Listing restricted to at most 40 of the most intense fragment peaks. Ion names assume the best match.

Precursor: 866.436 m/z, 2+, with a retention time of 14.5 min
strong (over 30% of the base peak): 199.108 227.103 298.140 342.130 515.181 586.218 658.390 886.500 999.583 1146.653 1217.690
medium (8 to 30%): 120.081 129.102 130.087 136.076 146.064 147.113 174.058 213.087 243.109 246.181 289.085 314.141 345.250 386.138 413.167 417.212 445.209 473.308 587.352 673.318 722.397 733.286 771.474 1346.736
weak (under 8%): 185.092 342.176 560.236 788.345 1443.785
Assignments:
147.11 y1
246.18 y2
345.25 y3
473.31 y4
587.35 y5
658.39 y6
771.47 y7
886.50 y8
999.58 y9
1146.65 y10
1217.69 y11
1346.74 y12
1443.79 y13
722.40 y13^2
174.06 b1
289.09 b2
386.14 b3
515.18 b4
586.22 b5
733.29 b6
129.10 y1-H2O
130.09 y1-NH3
146.06 a1
185.09 internal DP-CO
199.11 internal PE-CO
213.09 internal DP
227.10 internal PE
243.11 internal NQ
298.14 internal PEA
342.13 internal DPE
342.18 internal NQV
413.17 internal DPEA
445.21 internal PEAF
673.32 internal PEAFLD
120.08 imm(F)
Best candidate: (ac)-MDPEAFLDIANQVVK
Estimated probability: 99%
Modifications: acetylation on the N-terminus
Share of listed intensity explained: 96%
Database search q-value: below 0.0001
Protein match: Trimeric intracellular cation channel type B (GEV33_010569, A0A8J6HEH1)
Location: 1-15
Measured neutral mass: 1730.857 Da

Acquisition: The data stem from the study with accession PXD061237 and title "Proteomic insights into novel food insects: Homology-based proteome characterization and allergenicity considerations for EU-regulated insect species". Recorded for this sample: material: dried whole insect powder. Protease: trypsin. Acquisition instrument: Q Exactive HF.